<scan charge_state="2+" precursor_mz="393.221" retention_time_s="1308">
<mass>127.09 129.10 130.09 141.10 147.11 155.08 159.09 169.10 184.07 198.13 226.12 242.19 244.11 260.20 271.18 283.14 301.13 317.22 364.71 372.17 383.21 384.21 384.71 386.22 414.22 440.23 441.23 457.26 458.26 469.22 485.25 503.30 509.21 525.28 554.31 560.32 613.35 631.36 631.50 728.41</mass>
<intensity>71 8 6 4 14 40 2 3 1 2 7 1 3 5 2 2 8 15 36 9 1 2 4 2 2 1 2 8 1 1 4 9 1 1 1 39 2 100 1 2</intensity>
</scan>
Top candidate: GPAGWGLK
Certainty: almost certain
Lower-ranked matches: n/a
Modified residues: none
Elemental formula: C37H56N10O9
Monoisotopic mass: 784.4232 Da
Matched intensity: 93%
Precursor neutral mass: 784.427 Da
Fragment matches: [(127.09, "a2"), (129.10, "y1-H2O"), (130.09, "y1-NH3"), (141.10, "int(PA-CO)"), (147.11, "y1"), (155.08, "b2"), (159.09, "imm W"), (169.10, "int(PA)"), (198.13, "a3"), (226.12, "b3"), (242.19, "y2-H2O"), (244.11, "int(GW)"), (260.20, "y2"), (283.14, "b4"), (301.13, "int(GWG)"), (317.22, "y3"), (364.71, "y7++"), (372.17, "int(AGWG)"), (384.21, "parent-H2O++"), (384.71, "parent-NH3++"), (414.22, "int(GWGL)"), (441.23, "a5"), (469.22, "b5"), (503.30, "y4"), (560.32, "y5"), (631.36, "y6"), (728.41, "y7")]

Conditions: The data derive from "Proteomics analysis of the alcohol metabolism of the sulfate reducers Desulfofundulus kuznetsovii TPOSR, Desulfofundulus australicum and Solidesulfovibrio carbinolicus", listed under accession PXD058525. Conditions of this sample: material: cells; genotype: wild type; treatment: electron donor: methanol; dose: 20 mM; medium: sulfate basal medium with cobalt and vitamin B12; time: mid-exponential phase. Proteolytic enzyme: trypsin. Which instrument and fragmentation? Orbitrap Exploris 480 and HCD.